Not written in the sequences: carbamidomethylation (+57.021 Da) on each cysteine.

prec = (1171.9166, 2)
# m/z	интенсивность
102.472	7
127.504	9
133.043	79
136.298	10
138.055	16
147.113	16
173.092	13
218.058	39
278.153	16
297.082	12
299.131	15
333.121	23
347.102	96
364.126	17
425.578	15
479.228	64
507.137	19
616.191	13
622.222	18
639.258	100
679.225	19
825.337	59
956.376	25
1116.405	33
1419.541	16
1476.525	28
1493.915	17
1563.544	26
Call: TACGECTSGSSECMWCSNMK (prob. 0.99)
Chemical formula: C88H139N27O36S6
Calculated monoisotopic mass: 2341.8200 Da
Precursor error: -0.6 ppm
Intensity explained: 81%
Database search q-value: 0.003
Observed mass: 2341.819 Da
Order taken from the database: T1-A2, G4-C6, S10-E12, S17-N18
Labelled peaks: y1 = 147.113, y2 = 278.153, y4 = 479.228, y5 = 639.258, y6 = 825.337, y7 = 956.376, y8 = 1116.405, y11 = 1419.541, y12 = 1476.525, y13 = 1563.544, b2 = 173.092, b3 = 333.121, b6 = 679.225, y5-NH3 = 622.222, int CG = 218.058, int CGE = 347.102, immonium C(cam) = 133.043

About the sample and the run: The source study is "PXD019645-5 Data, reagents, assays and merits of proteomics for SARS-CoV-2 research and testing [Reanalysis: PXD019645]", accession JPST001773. The proteins underwent trypsin digestion. Instrument: Orbitrap Fusion Lumos.